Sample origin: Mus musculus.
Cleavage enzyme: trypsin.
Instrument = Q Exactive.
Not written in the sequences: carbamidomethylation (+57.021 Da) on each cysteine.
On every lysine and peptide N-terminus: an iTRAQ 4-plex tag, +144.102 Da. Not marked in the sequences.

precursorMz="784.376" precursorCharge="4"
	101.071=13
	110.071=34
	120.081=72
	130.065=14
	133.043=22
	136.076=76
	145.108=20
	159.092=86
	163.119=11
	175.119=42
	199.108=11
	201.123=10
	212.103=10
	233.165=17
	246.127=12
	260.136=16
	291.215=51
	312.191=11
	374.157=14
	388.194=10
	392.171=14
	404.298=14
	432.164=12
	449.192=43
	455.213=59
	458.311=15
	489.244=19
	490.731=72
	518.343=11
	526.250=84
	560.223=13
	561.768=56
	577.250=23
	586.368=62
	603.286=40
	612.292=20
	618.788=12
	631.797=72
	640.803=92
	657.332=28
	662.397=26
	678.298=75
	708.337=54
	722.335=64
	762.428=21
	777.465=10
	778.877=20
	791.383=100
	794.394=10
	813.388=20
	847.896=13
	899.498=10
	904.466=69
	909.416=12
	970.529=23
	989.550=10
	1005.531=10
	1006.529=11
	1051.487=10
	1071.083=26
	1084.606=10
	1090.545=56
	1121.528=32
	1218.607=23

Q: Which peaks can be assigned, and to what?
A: immonium Q 101.071 | immonium H 110.071 | immonium C(cam) 133.043 | immonium Y 136.076 | cleaved tag 145.108 | immonium W 159.092 | y1 175.119 | internal TP 199.108 | internal LS 201.123 | b1 260.136 | b3 388.194 | y3 392.171 | y4-NH3 432.164 | y4 449.192 | b8++ 455.213 | b4 489.244 | b9++ 490.731 | b10++ 526.250 | y5-NH3 560.223 | b11++ 561.768 | y5 577.250 | b12-H2O++ 603.286 | b12++ 612.292 | b13-H2O++ 631.797 | b13++ 640.803 | b6 657.332 | y6 678.298 | b14++ 722.335 | b15++ 778.877 | y7 791.383 | b7 794.394 | b16-H2O++ 813.388 | y8 904.466 | b8 909.416 | b10 1051.487 | y9 1090.545 | y10 1218.607

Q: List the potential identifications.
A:
* N[Deamidated]GATPAHDAAATGYLSCLQWLLTQGGCR (prob. 99%)

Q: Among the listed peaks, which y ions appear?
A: y1, y3, y4, y5, y6, y7, y8, y9 and y10.

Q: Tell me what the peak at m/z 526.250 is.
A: m/z: 526.250 | Ion: b10++ | Description: the first 10 residues (NGATPAHDAA), charge 2+